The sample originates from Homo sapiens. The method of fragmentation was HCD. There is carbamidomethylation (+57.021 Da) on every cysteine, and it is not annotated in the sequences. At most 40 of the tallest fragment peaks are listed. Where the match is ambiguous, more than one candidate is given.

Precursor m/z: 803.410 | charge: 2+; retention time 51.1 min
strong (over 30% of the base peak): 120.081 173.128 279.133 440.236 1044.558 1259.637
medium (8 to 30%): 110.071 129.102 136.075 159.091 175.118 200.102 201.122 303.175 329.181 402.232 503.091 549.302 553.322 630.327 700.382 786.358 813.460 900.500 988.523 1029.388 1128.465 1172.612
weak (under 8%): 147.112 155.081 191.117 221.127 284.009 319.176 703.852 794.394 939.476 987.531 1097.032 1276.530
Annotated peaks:
m/z 110.07: immonium H
m/z 120.08: immonium F
m/z 173.13: int(SL-CO)
m/z 175.12: y(1)
m/z 200.10: b(3)
m/z 201.12: int(SL)
m/z 303.18: y(2)
m/z 440.24: y(3)
m/z 553.32: y(4)
m/z 630.33: y(11)(2+)
m/z 700.38: y(5)
m/z 703.85: y(12)(2+)
m/z 794.39: parent-H2O(2+)
m/z 813.46: y(6)
m/z 900.50: y(7)
m/z 987.53: y(8)
m/z 1044.56: y(9)
m/z 1172.61: y(10)
m/z 1259.64: y(11)
Peptide: GAAFSQGSSLFLHQR
Probability: 99%
Mods: none | Chemical formula: C71H108N22O21 | Calculated mass: 1604.8059 Da | Protein match: Zinc finger protein 324B (ZNF324B, Q6AW86) | Location: 403-417 | Measured neutral mass: 1604.805 Da